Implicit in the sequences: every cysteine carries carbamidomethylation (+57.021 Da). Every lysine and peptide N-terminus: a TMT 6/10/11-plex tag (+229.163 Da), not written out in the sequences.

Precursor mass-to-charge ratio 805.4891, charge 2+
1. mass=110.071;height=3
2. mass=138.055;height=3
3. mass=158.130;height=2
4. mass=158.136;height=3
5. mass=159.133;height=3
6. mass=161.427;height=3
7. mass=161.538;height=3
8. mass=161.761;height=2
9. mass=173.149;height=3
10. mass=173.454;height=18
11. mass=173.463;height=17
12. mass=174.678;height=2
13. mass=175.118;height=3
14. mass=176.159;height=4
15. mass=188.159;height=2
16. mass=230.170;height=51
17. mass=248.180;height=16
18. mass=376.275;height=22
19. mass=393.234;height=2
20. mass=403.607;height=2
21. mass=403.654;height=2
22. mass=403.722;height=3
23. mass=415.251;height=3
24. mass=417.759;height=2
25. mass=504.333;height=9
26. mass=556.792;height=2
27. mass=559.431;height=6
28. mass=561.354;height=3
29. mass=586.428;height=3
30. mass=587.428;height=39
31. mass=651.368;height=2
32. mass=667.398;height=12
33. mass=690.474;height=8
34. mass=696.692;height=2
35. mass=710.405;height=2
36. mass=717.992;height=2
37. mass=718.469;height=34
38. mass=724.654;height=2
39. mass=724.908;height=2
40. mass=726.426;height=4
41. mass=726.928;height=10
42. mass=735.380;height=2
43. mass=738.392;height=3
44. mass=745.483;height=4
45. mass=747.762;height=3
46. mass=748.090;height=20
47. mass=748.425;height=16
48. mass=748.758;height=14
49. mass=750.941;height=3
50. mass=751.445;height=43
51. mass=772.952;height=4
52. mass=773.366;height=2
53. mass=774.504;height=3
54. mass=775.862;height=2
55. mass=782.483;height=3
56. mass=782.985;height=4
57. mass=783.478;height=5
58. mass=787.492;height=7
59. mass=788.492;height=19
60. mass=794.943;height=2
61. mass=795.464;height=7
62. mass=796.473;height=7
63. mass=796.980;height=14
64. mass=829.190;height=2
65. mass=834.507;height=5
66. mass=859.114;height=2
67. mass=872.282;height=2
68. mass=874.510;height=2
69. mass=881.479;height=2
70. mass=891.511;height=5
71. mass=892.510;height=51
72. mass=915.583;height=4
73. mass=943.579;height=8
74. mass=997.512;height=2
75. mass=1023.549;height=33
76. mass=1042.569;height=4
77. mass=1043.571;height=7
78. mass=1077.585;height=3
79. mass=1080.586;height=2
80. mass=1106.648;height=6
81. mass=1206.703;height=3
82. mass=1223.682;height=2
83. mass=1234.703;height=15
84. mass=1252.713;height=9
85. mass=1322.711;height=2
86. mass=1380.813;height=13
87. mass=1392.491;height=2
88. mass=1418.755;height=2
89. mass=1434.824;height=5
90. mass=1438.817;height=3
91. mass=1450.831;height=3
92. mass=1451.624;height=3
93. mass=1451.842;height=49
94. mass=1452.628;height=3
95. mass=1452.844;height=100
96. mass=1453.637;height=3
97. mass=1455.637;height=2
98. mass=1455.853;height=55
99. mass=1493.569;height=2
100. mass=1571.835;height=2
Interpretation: KMPQYQK, probability 99%
Modifications: only the fixed ones
Mass error: +0.4 ppm
Intensity explained: 34%
Bonds covered: 5 of 6
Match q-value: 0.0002
Residues the ladder does not order: P3-Q4
Matched peaks: 376.275 [y1+ +K], 504.333 [y2+ +Q], 667.398 [y3+ +Y], 892.510 [y5+ +PQ], 1023.549 [y6+ +M], 587.428 [b1+ +K], 718.469 [b2+ +M], 943.579 [b4+ +PQ], 1106.648 [b5+ +Y], 1234.703 [b6+ +Q], 559.431 [a1+], 690.474 [a2+], 915.583 [a4+], 1206.703 [a6+], 796.980 [parent-NH3++], 230.170 [intact tag]

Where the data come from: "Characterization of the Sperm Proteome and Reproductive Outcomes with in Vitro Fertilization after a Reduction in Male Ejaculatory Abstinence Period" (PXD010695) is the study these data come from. The sample analysed here came from Homo sapiens. Sample details: material: sperm from semen; clinical group: normal. Proteins were digested with trypsin. The fragmentation method was HCD, and the measurements were made on Orbitrap Fusion.